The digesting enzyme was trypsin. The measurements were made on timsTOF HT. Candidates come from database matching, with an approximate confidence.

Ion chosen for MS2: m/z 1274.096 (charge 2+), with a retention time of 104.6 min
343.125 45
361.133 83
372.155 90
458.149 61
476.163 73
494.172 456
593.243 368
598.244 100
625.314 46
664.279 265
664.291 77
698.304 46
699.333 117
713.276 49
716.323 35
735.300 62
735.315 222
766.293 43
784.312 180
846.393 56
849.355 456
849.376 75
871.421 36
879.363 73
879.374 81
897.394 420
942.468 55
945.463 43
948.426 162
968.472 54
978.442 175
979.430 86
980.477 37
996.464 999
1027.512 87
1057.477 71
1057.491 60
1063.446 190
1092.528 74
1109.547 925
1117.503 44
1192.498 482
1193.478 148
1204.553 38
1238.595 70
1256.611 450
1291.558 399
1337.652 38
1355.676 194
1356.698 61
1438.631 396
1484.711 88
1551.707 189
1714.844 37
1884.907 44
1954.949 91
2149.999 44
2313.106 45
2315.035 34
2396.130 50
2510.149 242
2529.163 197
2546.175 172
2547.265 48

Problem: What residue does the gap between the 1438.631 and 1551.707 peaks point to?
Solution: The two peaks differ by 113.076; this matches leucine or isoleucine (L/I), residue mass 113.084.

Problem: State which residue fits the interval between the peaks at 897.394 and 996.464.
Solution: Gap: 99.070 | Match: valine (V) | Residue mass: 99.068

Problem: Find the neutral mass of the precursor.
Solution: 2546.177 Da, from (m/z − 1.00728) × 2.

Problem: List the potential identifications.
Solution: NQEPEDALVLFVEDVNAAVDGSTD
Certainty: firm

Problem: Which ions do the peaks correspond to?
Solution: 996.46 b9, 1109.55 b10, 1192.50 y12, 849.36 y9, 494.17 y5, 1256.61 b11, 897.39 b8, 1291.56 y13, 1438.63 y14, 593.24 y6, 664.28 y7, 735.32 y8, 1355.68 b12, 1063.45 y11, 1551.71 y15, 784.31 b7, 978.44 b9-H2O, 948.43 y10, 598.24 b5, 1954.95 b18, 372.16 b3, 1484.71 b13, 979.43 b9-NH3, 361.13 y4-H2O, 879.37 b8-H2O, 1092.53 b10-NH3, 476.16 y5-H2O, 1238.60 b11-H2O, 968.47 a9, 2396.13 b23-H2O, 713.28 b6, 2313.11 b22, 766.29 b7-H2O, 1337.65 b12-H2O

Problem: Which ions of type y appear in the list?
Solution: y5, y6, y7, y8, y9, y10, y11, y12, y13, y14 and y15.